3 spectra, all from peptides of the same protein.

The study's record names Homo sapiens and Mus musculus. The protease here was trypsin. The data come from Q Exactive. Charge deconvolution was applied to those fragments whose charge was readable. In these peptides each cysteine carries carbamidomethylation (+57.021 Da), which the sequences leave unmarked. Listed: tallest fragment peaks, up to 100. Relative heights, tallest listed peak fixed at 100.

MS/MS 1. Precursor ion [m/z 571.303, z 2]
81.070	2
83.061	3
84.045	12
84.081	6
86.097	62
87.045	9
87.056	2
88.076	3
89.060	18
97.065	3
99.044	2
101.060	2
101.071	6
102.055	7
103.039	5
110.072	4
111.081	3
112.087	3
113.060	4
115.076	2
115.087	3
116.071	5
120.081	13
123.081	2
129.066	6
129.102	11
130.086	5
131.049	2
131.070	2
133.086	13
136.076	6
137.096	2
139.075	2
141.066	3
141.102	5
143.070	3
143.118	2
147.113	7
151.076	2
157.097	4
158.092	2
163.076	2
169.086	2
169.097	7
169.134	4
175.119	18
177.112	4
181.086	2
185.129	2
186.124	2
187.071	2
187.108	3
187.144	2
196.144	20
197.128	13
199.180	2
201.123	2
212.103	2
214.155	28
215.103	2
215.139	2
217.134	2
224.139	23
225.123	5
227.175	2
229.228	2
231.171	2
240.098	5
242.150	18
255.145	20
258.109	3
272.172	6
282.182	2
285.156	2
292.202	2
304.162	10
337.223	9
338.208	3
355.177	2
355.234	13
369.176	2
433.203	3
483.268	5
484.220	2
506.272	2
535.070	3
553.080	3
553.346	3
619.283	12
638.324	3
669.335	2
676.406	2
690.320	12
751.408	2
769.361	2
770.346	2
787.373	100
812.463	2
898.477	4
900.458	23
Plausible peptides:
#1 QLLPAWEER - 0.99
Assigned peaks: {"84.045": "imm. E-H2O", "86.097": "imm. L/I", "101.071": "a1", "102.055": "imm. E", "112.087": "imm. R-NH3", "141.102": "int. PA-CO", "158.092": "y1-NH3", "169.097": "int. PA", "175.119": "y1", "199.180": "int. LL-CO", "214.155": "a2", "224.139": "b2-H2O", "225.123": "b2-NH3", "227.175": "int. LL", "242.150": "b2", "282.182": "int. LPA", "304.162": "y2", "337.223": "b3-H2O", "338.208": "b3-NH3", "355.177": "int. PAW", "355.234": "b3", "433.203": "y3", "484.220": "int. PAWE", "619.283": "y4", "690.320": "y5", "769.361": "y6-H2O", "770.346": "y6-NH3", "787.373": "y6", "900.458": "y7"}

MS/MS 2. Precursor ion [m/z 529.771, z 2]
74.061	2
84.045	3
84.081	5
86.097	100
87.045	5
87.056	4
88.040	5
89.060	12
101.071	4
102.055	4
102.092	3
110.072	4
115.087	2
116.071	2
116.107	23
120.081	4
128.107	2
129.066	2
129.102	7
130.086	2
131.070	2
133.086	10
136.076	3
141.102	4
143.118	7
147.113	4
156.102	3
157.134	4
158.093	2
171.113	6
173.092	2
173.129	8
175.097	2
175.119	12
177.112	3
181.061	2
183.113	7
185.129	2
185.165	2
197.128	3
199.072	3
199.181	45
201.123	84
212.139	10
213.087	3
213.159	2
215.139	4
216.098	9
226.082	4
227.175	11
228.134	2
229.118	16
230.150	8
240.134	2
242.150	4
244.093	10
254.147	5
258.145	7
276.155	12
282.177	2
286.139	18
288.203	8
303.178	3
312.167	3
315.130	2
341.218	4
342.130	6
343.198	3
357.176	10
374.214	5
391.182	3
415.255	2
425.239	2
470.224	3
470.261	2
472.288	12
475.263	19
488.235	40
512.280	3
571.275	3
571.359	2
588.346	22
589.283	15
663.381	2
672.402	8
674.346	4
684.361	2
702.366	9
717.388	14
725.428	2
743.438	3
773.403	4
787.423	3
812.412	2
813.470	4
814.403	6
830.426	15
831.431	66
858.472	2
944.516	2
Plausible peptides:
#1 DLGALTPDEK - 0.99
Assigned peaks: {"74.061": "imm. T", "84.045": "imm. E-H2O", "84.081": "imm. K-NH3", "86.097": "imm. L/I", "88.040": "a1", "101.071": "int. GA-CO", "102.055": "imm. E", "129.066": "int. GA", "129.102": "y1-H2O", "130.086": "y1-NH3", "143.118": "int. LG-CO", "147.113": "y1", "157.134": "int. AL-CO", "171.113": "int. LG", "185.129": "int. AL", "197.128": "int. LT-H2O", "201.123": "a2", "213.087": "int. PD", "215.139": "int. LT", "229.118": "b2", "242.150": "int. LGA", "258.145": "a3", "276.155": "y2", "286.139": "b3", "342.130": "int. PDE", "343.198": "int. GALT", "357.176": "b4", "391.182": "y3", "470.224": "y4-H2O", "470.261": "b5", "488.235": "y4", "571.275": "y5-H2O", "589.283": "y5", "684.361": "y6-H2O", "702.366": "y6", "773.403": "y7", "812.412": "y8-H2O", "830.426": "y8"}

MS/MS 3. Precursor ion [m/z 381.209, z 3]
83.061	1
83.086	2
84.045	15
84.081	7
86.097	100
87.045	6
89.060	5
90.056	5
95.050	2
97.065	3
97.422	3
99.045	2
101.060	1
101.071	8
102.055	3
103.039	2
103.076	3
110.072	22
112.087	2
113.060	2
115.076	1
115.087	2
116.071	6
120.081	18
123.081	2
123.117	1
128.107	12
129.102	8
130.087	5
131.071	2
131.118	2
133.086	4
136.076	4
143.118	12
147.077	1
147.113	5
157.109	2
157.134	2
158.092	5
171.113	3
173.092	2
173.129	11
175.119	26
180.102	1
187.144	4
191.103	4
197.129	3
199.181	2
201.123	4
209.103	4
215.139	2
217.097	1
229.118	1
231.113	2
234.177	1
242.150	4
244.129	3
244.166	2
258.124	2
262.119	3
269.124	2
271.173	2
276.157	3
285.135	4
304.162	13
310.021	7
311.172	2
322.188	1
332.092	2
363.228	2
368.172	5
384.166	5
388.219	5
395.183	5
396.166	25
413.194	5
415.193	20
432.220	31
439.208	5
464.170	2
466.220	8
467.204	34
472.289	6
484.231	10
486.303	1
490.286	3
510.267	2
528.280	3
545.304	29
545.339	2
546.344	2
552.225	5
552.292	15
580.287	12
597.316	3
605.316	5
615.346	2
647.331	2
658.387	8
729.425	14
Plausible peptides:
#1 QFHAILQER - 0.99
Assigned peaks: {"84.045": "imm. E-H2O", "86.097": "imm. L/I", "101.071": "a1", "102.055": "imm. E", "110.072": "imm. H", "112.087": "imm. R-NH3", "120.081": "imm. F", "157.109": "y1-H2O", "158.092": "y1-NH3", "175.119": "y1", "209.103": "int. HA", "242.150": "int. LQ", "258.124": "b2-H2O", "285.135": "int. FH", "304.162": "y2", "322.188": "int. HAI", "395.183": "b3-H2O", "396.166": "b3-NH3", "413.194": "b3", "415.193": "y3-NH3", "432.220": "y3", "466.220": "b4-H2O", "467.204": "b4-NH3", "484.231": "b4", "528.280": "y4-NH3", "545.304": "y4", "580.287": "b5-NH3", "597.316": "b5", "658.387": "y5", "729.425": "y6"}

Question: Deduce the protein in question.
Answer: Putative ATP-dependent RNA helicase DHX57 (Dhx57, Q6P5D3, Mus musculus).

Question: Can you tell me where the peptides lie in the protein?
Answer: QFHAILQER (534-542), QLLPAWEER (543-551), DLGALTPDEK (1044-1053).

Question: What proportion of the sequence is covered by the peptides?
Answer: They cover 28 of 1388 residues (2%).